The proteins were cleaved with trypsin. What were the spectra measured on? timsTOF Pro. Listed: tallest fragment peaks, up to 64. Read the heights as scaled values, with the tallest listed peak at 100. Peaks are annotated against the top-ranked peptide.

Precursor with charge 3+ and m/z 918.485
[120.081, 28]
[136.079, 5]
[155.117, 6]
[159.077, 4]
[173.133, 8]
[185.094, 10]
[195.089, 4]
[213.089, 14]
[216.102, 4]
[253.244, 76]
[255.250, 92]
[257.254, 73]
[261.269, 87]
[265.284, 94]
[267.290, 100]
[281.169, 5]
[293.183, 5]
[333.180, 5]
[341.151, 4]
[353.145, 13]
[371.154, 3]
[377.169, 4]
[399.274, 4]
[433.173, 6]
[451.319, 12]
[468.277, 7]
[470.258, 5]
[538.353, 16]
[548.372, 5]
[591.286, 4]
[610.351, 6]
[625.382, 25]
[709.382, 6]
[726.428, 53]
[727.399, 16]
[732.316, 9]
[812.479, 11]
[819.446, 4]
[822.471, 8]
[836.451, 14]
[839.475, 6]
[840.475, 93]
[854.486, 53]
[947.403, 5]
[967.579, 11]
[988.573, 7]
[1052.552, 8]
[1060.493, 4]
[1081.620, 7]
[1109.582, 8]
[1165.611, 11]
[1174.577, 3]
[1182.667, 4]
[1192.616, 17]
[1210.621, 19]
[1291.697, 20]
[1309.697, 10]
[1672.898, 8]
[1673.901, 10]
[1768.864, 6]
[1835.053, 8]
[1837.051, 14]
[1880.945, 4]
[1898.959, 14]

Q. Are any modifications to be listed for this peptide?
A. Yes, the peptide is modified: a TMTpro tag on the N-terminus and a TMTpro tag on K20.

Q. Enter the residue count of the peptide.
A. The peptide has 20 residues.

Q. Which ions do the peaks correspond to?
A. 840.475 is b5, 726.428 is y4, 854.486 is y5, 120.081 is imm F, 625.382 is y3, 1291.697 is b10-H2O, 1210.621 is b9, 1192.616 is b9-H2O, 538.353 is y2, 727.399 is b4, 451.319 is y1, 812.479 is a5, 967.579 is y6, 1309.697 is b10, 1109.582 is b8, 822.471 is b5-H2O, 1052.552 is b7, 1081.620 is y7, 468.277 is b1, 1768.864 is b14-H2O, 709.382 is b4-H2O, 1182.667 is y8, 371.154 is int. PDGT

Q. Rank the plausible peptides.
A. [+304.2071]-YTGTLPDGTVFDTNIQTSSK[+304.2071], very high

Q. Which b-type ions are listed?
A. b1, b4, b5, b7, b8, b9 and b10.